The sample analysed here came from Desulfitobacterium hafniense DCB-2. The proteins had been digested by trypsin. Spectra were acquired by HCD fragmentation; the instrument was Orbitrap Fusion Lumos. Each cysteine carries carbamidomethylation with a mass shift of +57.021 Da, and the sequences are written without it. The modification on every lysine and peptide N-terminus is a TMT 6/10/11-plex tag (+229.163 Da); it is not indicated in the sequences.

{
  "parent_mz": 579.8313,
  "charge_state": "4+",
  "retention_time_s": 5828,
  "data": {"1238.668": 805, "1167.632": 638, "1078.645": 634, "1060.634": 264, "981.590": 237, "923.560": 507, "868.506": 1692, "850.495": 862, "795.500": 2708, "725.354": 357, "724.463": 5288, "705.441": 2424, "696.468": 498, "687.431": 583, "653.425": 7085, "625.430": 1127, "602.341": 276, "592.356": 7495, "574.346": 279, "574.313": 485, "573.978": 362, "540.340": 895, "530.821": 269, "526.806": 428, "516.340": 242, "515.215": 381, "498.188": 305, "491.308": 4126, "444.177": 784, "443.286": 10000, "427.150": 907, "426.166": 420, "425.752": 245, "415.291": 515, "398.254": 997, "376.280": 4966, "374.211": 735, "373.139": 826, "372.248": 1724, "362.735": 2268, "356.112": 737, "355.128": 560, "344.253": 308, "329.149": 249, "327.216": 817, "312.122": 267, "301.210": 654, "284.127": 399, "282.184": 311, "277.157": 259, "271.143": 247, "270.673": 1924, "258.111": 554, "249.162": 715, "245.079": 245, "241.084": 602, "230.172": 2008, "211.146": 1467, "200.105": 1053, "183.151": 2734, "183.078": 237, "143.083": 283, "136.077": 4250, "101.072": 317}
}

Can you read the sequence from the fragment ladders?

The precursor appears at m/z 579.8313 with charge 4+; its neutral mass is 2315.296 Da.

y series, read from the C-terminus, beginning at water plus a proton (19.018):
y1 376.280: +357.262 = K(+229.16)
y2 491.308: +115.028 = D
y3 592.356: +101.048 = T
y4 705.441: +113.085 = L/I
y5 868.506: +163.065 = Y
y6 981.590: +113.084 = L/I
y7 1078.645: +97.055 = P
Mass difference, last y ion to MH+: 1237.66 = a gap that this step does not resolve

With a proton (1.007) as the starting point, the b ladder from the N-terminus reads:
b1 301.210: +300.203 = A with the terminal +229.16
b2 372.248: +71.038 = A
b3 443.286: +71.038 = A
b4 540.340: +97.054 = P
b5 653.425: +113.085 = L/I
b6 724.463: +71.038 = A
b7 795.500: +71.037 = A
b8 923.560: +128.060 = Q
b10 1167.632: +244.072 = a gap consistent with D + E, or M(+15.99) + P
b11 1238.668: +71.036 = A

What the steps support is AAAPLAAQ<244.072>APLYLTDK; they leave the rest open. Mass does not tell L from I, so L stands for either.

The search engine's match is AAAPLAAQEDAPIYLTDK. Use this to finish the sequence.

244.072 Da is ED, whose residues add up to 244.070.
Its calculated mass is 2315.278 Da, and the precursor gives 2315.296.

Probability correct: 0.99
Peak identities: imm(Q) 101.072, imm(Y) 136.077, internal AA 143.083, internal PL-CO 183.151, internal AQ 200.105, internal PL 211.146, intact tag 230.172, internal ED 245.079, internal IY-CO 249.162, internal QE 258.111, internal AAQ 271.143, internal IY 277.157, internal APL 282.184, internal DAP 284.127, b1 301.210, internal AQE 329.149, a2 344.253, internal QED-H2O 355.128, b2 372.248, internal QED 373.139, internal PIY 374.211, y1 376.280, a3 415.291, y5-H2O++ 425.752, b3 443.286, internal AQED 444.177, y2 491.308, y7-H2O++ 530.821, b4 540.340, y3-H2O 574.346, y3 592.356, a5 625.430, b5 653.425, y4-H2O 687.431, a6 696.468, y4 705.441, b6 724.463, b7 795.500, y5-H2O 850.495, y5 868.506, b8 923.560, y6 981.590, y7-H2O 1060.634, y7 1078.645, b10 1167.632, b11 1238.668